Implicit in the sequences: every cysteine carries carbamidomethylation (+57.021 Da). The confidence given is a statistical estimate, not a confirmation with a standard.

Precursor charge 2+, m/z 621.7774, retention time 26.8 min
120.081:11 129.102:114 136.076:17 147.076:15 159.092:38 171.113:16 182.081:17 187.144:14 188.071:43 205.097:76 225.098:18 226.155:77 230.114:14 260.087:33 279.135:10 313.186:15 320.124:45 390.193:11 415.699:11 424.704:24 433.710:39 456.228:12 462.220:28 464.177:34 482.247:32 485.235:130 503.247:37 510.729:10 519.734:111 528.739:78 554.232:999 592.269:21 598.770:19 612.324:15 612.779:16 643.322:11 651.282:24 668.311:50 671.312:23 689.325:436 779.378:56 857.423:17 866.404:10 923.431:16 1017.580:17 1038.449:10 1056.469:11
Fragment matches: y(1) at 205.097; y(2) at 320.124; y(4) at 464.177; y(5) at 592.269; y(6) at 689.325; b(6) at 554.232; b(7) at 651.282; b(8) at 779.378; b(8)(2+) at 390.193; b(9) at 866.404; b(9)(2+) at 433.710; b(10) at 923.431; b(10)(2+) at 462.220; b(11) at 1038.449; b(11)(2+) at 519.734; y(6)-H2O at 671.312; b(9)-H2O(2+) at 424.704; b(11)-H2O(2+) at 510.729; parent-H2O(2+) at 612.779; int PK at 226.155; int SGD at 260.087; int PKS at 313.186; int PKSGD at 485.235; W immonium at 159.092
Best candidate: [Gln->pyro-Glu]-QGRGGDPKSGDW
Chance of being right: 0.99
Chemical formula: C52H75N17O19
Mass error: -1.8 ppm
Bonds covered: 6 of 11
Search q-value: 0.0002
Neutral mass: 1241.540 Da
Stretches of unproven order: Q1-D6

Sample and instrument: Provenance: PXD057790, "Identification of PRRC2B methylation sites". organism=Homo sapiens. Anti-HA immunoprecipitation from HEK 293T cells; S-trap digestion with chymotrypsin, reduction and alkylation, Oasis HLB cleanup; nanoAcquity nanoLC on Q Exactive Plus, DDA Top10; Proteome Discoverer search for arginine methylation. The sample: strain: HEK 293T; extract: chymotrypsin digest. Digest: chymotrypsin. Dissociation method: HCD.